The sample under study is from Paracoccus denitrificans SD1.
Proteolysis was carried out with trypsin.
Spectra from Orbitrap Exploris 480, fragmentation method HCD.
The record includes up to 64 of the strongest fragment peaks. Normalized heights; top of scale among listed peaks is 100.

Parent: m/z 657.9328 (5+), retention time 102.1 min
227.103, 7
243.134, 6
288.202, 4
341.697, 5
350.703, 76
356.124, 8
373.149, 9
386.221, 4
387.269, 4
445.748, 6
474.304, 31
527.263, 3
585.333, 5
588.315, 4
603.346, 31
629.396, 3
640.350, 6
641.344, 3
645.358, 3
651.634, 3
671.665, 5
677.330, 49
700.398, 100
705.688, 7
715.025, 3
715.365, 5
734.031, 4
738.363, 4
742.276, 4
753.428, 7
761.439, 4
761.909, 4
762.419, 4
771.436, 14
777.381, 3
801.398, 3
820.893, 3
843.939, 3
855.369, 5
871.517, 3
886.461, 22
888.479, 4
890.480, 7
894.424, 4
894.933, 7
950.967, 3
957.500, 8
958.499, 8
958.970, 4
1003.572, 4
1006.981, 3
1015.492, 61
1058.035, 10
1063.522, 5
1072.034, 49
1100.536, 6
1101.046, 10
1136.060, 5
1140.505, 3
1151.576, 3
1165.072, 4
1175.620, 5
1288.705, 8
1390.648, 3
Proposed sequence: LEFHLLHIGDLPHYNDDLWADAPESVLR
Confidence: confident
Modified residues: none
Formula: C151H221N39O44
Mass error: +0.7 ppm
Intensity explained: 81%
Cleavages seen: 19 of 27
Species: Paracoccus denitrificans
Measured neutral mass: 3284.628 Da
Fragment ions:
int(PE)	227.103
b2	243.134
y2	288.202
y6-H2O++	341.697
y6++	350.703
int(WAD)	373.149
y7++	386.221
y3	387.269
b7++	445.748
y4	474.304
b4	527.263
y5-H2O	585.333
b10++	588.315
y5	603.346
b5	640.350
b17+++	677.330
y6	700.398
b18+++	715.025
b18+++ isotope	715.365
int(PHYNDD)	742.276
b6	753.428
b13++	761.909
y7	771.436
y8	886.461
b7	890.480
y9	957.500
y9 isotope	958.499
b8	1003.572
b17-NH3++	1006.981
b17++	1015.492
b18-NH3++	1063.522
b18++	1072.034
b19++	1165.072
b10	1175.620
b11	1288.705